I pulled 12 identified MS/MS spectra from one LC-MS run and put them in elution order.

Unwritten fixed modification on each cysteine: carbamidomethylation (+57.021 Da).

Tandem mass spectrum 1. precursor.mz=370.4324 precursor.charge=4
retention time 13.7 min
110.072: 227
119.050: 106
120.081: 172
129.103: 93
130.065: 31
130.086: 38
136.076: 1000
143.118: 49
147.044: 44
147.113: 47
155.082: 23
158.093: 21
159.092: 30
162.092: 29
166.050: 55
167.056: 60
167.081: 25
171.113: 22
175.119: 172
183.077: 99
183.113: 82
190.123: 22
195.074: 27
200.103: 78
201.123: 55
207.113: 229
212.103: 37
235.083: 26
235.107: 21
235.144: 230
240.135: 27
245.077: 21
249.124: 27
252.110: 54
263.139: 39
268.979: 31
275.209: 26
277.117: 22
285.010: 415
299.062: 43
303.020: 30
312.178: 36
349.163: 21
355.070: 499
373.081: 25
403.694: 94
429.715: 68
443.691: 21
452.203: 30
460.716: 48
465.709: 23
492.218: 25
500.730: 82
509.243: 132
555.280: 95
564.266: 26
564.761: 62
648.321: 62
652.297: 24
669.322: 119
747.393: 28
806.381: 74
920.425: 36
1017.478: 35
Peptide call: YVAQPNHNWGHR
Certainty: confident
Could also be: none in contention
Peak identities:
175.119	y1 +R
312.178	y2 +H
555.280	y4 +WG
669.322	y5 +N
806.381	y6 +H
403.694	y6++
920.425	y7 +N
460.716	y7++
1017.478	y8 +P
509.243	y8++
263.139	b2 +YV
158.093	y1-NH3
652.297	y5-NH3
452.203	y7-NH3++
500.730	y8-NH3++
564.761	y9-NH3++
235.144	a2
143.118	internal VA-CO
171.113	internal VA
200.103	internal AQ
212.103	internal PN
252.110	internal NH
349.163	internal PNH
110.072	imm. H
136.076	imm. Y
159.092	imm. W

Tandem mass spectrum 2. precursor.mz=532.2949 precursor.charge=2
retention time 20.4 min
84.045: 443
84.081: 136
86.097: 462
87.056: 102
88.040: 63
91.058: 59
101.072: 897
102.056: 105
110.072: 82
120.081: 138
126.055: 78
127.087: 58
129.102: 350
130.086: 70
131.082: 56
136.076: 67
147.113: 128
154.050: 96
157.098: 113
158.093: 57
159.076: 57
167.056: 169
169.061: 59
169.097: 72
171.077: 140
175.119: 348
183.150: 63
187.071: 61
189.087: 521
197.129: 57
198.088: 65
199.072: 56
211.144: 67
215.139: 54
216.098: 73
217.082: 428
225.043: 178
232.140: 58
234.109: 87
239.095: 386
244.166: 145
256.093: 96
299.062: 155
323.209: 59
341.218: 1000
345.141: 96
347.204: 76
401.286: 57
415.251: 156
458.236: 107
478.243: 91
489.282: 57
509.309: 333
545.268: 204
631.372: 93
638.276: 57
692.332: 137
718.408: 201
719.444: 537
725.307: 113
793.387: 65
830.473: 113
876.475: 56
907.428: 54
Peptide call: SEQPLPAPPK
Certainty: confident
Could also be: none in contention
Peak identities:
147.113	y1 +K
244.166	y2 +P
341.218	y3 +P
509.309	y5 +PA
719.444	y7 +PL
217.082	b2 +SE
345.141	b3 +Q
129.102	y1-H2O
130.086	y1-NH3
323.209	y3-H2O
830.473	y8-NH3
199.072	b2-H2O
189.087	a2
84.045	imm. E-H2O
84.081	imm. K-NH3
86.097	imm. L/I
101.072	imm. Q
102.056	imm. E
Another precursor seems to contribute: GVNTFSPEGR (2+), giving b2 157.098, y1 175.119, y2 232.140, y4 458.236, y5 545.268, y6 692.332, y7 793.387, y8 907.428

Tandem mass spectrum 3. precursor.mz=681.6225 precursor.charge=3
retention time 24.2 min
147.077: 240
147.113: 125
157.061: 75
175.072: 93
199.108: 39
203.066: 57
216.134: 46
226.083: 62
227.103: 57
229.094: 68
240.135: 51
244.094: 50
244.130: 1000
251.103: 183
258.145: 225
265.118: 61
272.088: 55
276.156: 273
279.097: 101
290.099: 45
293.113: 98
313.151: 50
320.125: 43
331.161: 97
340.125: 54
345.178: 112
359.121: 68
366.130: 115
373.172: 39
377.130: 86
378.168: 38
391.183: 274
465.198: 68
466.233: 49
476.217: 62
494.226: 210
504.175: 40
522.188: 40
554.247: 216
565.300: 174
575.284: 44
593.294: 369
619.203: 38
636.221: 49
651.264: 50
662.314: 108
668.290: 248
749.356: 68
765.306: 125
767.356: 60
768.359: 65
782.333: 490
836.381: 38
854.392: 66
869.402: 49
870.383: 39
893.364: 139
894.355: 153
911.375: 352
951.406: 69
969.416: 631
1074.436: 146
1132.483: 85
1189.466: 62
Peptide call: KSDYVSSSDYENNYDEK
Certainty: confident
Could also be: none in contention
Peak identities:
147.113	y1 +K
276.156	y2 +E
391.183	y3 +D
554.247	y4 +Y
668.290	y5 +N
782.333	y6 +N
911.375	y7 +E
1074.436	y8 +Y
1189.466	y9 +D
216.134	b2 +KS
331.161	b3 +D
494.226	b4 +Y
593.294	b5 +V
767.356	b7 +SS
854.392	b8 +S
969.416	b9 +D
1132.483	b10 +Y
258.145	y2-H2O
373.172	y3-H2O
651.264	y5-NH3
765.306	y6-NH3
893.364	y7-H2O
894.355	y7-NH3
199.108	b2-NH3
313.151	b3-H2O
476.217	b4-H2O
575.284	b5-H2O
662.314	b6-H2O
836.381	b8-H2O
951.406	b9-H2O
466.233	a4
565.300	a5
147.077	internal SS-CO
157.061	internal SS-H2O
175.072	internal SS
203.066	internal SD
226.083	internal EN-H2O
229.094	internal NN
244.094	internal EN
251.103	internal DY-CO
265.118	internal YE-CO
272.088	internal SSD-H2O
279.097	internal DY
290.099	internal SSD
293.113	internal YE
366.130	internal SDY
377.130	internal SSSD
378.168	internal DYV
465.198	internal SDYV

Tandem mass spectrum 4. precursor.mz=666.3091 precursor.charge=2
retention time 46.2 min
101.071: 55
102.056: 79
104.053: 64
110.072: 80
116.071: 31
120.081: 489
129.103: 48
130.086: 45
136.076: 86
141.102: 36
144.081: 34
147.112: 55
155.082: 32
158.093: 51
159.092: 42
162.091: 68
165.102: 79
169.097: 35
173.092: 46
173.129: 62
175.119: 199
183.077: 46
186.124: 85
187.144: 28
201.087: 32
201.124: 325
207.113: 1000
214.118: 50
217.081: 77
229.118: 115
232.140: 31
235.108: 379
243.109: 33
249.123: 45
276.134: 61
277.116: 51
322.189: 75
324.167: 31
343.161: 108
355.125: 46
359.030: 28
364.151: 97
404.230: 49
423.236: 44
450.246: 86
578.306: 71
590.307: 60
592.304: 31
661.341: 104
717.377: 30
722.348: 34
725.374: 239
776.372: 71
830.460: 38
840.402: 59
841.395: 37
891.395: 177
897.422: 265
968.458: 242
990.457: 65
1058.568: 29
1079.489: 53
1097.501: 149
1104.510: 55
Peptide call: SFEAGDFQQFR
Certainty: confident
Could also be: none in contention
Peak identities:
175.119	y1 +R
322.189	y2 +F
450.246	y3 +Q
578.306	y4 +Q
725.374	y5 +F
840.402	y6 +D
897.422	y7 +G
968.458	y8 +A
1097.501	y9 +E
235.108	b2 +SF
364.151	b3 +E
158.093	y1-NH3
1079.489	y9-H2O
207.113	a2
173.092	internal EA-CO
183.077	internal EA-H2O
201.087	internal EA
249.123	internal FE-CO
276.134	internal FQ
277.116	internal FE
101.071	imm. Q
102.056	imm. E
120.081	imm. F

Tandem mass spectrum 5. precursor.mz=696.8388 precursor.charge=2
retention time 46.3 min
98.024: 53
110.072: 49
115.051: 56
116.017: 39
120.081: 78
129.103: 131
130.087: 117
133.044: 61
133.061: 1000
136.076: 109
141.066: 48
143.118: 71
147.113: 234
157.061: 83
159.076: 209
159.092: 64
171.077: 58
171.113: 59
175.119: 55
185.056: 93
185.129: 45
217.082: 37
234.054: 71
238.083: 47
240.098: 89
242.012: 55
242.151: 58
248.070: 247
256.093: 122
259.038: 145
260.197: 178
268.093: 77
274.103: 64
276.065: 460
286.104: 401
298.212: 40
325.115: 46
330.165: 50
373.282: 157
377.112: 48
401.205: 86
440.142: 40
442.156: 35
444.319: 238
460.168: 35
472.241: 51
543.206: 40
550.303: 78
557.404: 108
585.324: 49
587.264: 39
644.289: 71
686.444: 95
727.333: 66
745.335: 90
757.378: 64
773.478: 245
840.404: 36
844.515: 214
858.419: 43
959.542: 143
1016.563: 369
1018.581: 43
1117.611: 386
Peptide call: DCTGDASEIALLK
Certainty: confident
Could also be: none in contention
Peak identities:
147.113	y1 +K
260.197	y2 +L
373.282	y3 +L
444.319	y4 +A
557.404	y5 +I
686.444	y6 +E
773.478	y7 +S
844.515	y8 +A
959.542	y9 +D
1016.563	y10 +G
1117.611	y11 +T
276.065	b2 +DC
377.112	b3 +T
129.103	y1-H2O
130.087	y1-NH3
550.303	y11-H2O++
248.070	a2
141.066	internal TG-H2O
159.076	internal TG
185.129	internal IA
217.082	internal SE
256.093	internal TGD-H2O
274.103	internal TGD
298.212	internal IAL
330.165	internal SEI
401.205	internal ASEI
133.044	imm. C(cam)

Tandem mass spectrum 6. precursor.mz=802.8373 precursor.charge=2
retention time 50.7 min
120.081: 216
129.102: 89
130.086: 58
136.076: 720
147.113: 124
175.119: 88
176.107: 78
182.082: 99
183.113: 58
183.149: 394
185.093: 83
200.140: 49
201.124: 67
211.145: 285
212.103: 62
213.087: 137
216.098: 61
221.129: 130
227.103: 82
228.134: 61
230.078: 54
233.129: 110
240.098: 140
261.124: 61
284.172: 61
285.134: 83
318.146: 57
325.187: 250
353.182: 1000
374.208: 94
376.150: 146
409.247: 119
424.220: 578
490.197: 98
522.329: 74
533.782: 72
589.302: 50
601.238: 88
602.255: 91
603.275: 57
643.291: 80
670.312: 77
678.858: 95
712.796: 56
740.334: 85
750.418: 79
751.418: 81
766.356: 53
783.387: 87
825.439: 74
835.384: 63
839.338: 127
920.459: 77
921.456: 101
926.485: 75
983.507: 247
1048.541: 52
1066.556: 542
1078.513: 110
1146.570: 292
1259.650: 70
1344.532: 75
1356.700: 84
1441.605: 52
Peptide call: YPDYNIHFSNDGY
Certainty: fairly confident
Could also be: none in contention
Peak identities:
182.082	y1 +Y
839.338	y7
1441.605	y12
261.124	b2 +YP
376.150	b3 +D
712.796	y12-NH3++
233.129	a2
120.081	imm. F
136.076	imm. Y

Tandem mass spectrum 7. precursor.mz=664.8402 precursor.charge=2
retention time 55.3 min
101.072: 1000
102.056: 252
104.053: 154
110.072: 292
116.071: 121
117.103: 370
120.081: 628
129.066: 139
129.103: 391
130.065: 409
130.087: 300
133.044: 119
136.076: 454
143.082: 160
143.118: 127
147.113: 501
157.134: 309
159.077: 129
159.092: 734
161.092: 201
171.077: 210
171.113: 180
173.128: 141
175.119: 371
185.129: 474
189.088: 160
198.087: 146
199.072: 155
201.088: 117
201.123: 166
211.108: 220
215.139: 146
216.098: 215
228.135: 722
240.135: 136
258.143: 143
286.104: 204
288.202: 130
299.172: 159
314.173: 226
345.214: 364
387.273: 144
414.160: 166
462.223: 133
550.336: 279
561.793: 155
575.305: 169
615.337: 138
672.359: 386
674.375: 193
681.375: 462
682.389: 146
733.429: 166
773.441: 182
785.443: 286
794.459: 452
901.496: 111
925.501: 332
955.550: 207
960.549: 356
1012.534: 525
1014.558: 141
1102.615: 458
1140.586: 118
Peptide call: TSQSMLMYVIR
Certainty: confident
Could also be: none in contention
Peak identities:
175.119	y1 +R
288.202	y2 +I
387.273	y3 +V
550.336	y4 +Y
681.375	y5 +M
794.459	y6 +L
925.501	y7 +M
1012.534	y8 +S
1140.586	y9 +Q
189.088	b2 +TS
561.793	y9-H2O++
171.077	b2-H2O
161.092	a2
101.072	imm. Q
104.053	imm. M
136.076	imm. Y
Another precursor seems to contribute: LAELQVVLDAEK (2+), giving y1 147.113, b2 185.129, b3 314.173, y4 462.223, y5 575.305, y6 674.375, y7 773.441, y8 901.496

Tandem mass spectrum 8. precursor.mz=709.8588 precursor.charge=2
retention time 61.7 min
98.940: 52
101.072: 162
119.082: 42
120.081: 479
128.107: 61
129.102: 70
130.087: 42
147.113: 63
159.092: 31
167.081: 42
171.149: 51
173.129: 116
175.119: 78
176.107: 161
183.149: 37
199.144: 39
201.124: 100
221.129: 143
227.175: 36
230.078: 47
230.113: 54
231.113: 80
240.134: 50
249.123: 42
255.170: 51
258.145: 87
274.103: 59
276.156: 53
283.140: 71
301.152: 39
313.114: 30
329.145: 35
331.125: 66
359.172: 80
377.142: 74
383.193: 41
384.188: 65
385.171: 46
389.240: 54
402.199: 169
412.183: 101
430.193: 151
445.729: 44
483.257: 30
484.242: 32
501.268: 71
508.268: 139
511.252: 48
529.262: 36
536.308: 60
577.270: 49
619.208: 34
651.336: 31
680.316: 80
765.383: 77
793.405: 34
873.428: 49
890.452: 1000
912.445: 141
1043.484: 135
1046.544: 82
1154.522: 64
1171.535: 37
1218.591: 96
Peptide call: VTGDGVPLGDFWR
Certainty: confident
Could also be: none in contention
Peak identities:
175.119	y1 +R
508.268	y3 +FW
680.316	y5 +GD
793.405	y6 +L
890.452	y7 +P
445.729	y7++
1046.544	y9 +GV
1218.591	y11 +GD
201.124	b2 +VT
258.145	b3 +G
430.193	b5 +DG
529.262	b6 +V
873.428	y7-NH3
240.134	b3-H2O
412.183	b5-H2O
511.252	b6-H2O
173.129	a2
402.199	a5
501.268	a6
230.078	internal GDG
274.103	internal TGD
329.145	internal GDGV
331.125	internal TGDG
383.193	internal PLGD
120.081	imm. F
159.092	imm. W
Another precursor seems to contribute: FTQMFNDFLEK (2+), giving y1 147.113, b2 249.123, y2 276.156, y3 389.240, y4 536.308, y5 651.336, y6 765.383, y7 912.445, y8 1043.484

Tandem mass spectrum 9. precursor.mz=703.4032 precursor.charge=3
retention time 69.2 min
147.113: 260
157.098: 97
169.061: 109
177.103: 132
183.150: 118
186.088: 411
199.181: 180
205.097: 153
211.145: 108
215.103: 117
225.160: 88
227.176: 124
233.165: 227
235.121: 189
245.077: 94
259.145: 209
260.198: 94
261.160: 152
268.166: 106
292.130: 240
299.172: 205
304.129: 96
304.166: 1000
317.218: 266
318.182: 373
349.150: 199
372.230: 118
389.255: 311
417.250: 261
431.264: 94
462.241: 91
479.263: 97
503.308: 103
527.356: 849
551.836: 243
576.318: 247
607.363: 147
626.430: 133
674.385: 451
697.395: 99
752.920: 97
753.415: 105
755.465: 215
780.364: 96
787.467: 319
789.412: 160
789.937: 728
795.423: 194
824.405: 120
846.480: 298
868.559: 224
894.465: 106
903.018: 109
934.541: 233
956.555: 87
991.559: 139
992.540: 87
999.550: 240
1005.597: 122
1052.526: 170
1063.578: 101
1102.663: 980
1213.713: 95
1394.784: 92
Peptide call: VGFLIGQYQPHLEVPLGIK
Certainty: confident
Could also be: none in contention
Peak identities:
147.113	y1 +K
260.198	y2 +I
317.218	y3 +G
527.356	y5 +PL
626.430	y6 +V
755.465	y7 +E
868.559	y8 +L
503.308	y9++ +H
1102.663	y10 +P
551.836	y10++
697.395	y12++ +YQ
789.937	y14++ +GQ
846.480	y15++ +I
903.018	y16++ +L
157.098	b2 +VG
304.166	b3 +F
417.250	b4 +L
752.920	y13-NH3++
389.255	a4
177.103	internal GF-CO
183.150	internal PL-CO
186.088	internal GQ
199.181	internal LI-CO
205.097	internal GF
211.145	internal PL
227.176	internal LI
233.165	internal FL-CO
235.121	internal PH
261.160	internal FL
268.166	internal PLG
292.130	internal QY
299.172	internal IGQ
318.182	internal GFL
349.150	internal GQY
431.264	internal GFLI
479.263	internal HLEV
576.318	internal PHLEV
753.415	y13-NH3++ isotope
Another precursor seems to contribute: VDEEFISEIIGR (2+), giving b2 215.103, y6 674.385, y7 787.467, y8 934.541, y9 1063.578

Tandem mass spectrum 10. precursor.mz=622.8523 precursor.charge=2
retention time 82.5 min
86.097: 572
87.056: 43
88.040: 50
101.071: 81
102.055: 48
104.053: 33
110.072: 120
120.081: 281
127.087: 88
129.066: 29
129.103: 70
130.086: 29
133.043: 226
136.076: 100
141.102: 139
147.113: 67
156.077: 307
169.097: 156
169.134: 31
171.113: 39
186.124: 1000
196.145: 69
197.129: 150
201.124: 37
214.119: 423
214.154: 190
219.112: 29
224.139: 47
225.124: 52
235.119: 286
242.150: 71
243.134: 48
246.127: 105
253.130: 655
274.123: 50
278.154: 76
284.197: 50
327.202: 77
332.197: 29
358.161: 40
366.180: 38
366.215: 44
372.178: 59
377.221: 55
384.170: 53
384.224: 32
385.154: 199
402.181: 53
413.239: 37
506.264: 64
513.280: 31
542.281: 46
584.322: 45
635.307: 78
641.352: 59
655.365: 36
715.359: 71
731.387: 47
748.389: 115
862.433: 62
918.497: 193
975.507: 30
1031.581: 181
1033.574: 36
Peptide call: NVLGIIEEVMK
Certainty: confident
Could also be: none in contention
Peak identities:
147.113	y1 +K
278.154	y2 +M
377.221	y3 +V
506.264	y4 +E
635.307	y5 +E
748.389	y6 +I
918.497	y8 +GI
1031.581	y9 +L
214.119	b2 +NV
327.202	b3 +L
384.224	b4 +G
129.103	y1-H2O
130.086	y1-NH3
366.215	b4-H2O
87.056	a1
186.124	a2
171.113	internal LG
225.124	internal IE-H2O
243.134	internal IE
284.197	internal LGI
358.161	internal EEV
372.178	internal IEE
413.239	internal GIIE
86.097	imm. L/I
102.055	imm. E
104.053	imm. M

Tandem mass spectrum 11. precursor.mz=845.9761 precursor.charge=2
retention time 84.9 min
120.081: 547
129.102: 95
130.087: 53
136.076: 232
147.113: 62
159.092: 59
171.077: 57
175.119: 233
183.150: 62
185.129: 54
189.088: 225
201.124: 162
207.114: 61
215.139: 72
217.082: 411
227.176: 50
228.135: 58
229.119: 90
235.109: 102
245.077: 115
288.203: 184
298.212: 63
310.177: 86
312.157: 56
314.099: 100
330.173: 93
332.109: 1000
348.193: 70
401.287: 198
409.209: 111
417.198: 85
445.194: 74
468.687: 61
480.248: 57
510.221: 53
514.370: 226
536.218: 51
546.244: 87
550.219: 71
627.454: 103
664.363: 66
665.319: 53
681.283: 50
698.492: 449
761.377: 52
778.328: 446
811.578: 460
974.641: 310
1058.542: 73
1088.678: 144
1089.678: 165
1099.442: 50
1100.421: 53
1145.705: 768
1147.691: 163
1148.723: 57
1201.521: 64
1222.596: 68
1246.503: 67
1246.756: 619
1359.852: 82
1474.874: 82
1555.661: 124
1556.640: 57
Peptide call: SEDLTGNYIALLILR
Certainty: confident
Could also be: none in contention
Peak identities:
175.119	y1 +R
288.203	y2 +L
401.287	y3 +I
514.370	y4 +L
627.454	y5 +L
698.492	y6 +A
811.578	y7 +I
974.641	y8 +Y
1088.678	y9 +N
1145.705	y10 +G
1246.756	y11 +T
1474.874	y13 +DL
217.082	b2 +SE
332.109	b3 +D
445.194	b4 +L
546.244	b5 +T
314.099	b3-H2O
189.088	a2
417.198	a4
185.129	internal IA
201.124	internal DL-CO
215.139	internal LT
227.176	internal LL
229.119	internal DL
245.077	internal ED
298.212	internal IAL
348.193	internal YIA
136.076	imm. Y
1089.678	y9 isotope

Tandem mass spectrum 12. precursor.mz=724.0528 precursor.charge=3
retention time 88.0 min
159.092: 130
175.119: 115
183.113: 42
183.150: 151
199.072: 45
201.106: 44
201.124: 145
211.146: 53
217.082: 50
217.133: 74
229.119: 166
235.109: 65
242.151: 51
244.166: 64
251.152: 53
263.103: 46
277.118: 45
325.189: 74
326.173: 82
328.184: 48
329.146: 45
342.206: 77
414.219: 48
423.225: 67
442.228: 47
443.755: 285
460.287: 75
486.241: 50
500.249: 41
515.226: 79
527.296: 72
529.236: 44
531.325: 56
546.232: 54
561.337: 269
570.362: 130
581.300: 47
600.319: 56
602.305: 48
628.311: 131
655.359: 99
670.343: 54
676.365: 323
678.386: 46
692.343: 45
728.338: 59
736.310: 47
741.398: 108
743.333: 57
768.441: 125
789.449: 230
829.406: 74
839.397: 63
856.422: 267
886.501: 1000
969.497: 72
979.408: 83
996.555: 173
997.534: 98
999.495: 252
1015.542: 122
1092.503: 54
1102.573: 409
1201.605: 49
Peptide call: WAEQLIDLVSEPLDTTIAR
Certainty: confident
Could also be: none in contention
Peak identities:
175.119	y1 +R
460.287	y4 +TIA
561.337	y5 +T
676.365	y6 +D
789.449	y7 +L
886.501	y8 +P
443.755	y8++
1015.542	y9 +E
1102.573	y10 +S
515.226	b4
628.311	b5 +L
741.398	b6 +I
856.422	b7 +D
969.497	b8 +L
997.534	y9-H2O
839.397	b7-NH3
600.319	a5
183.150	internal PL-CO
199.072	internal SE-H2O
201.124	internal ID-CO
211.146	internal PL
217.082	internal SE
229.119	internal ID
242.151	internal QL
326.173	internal PLD
329.146	internal AEQ
342.206	internal LID
442.228	internal AEQL
159.092	imm. W

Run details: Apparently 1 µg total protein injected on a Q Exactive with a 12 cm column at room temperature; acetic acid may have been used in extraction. For digestion, trypsin was used. MS2 fragmentation method: HCD.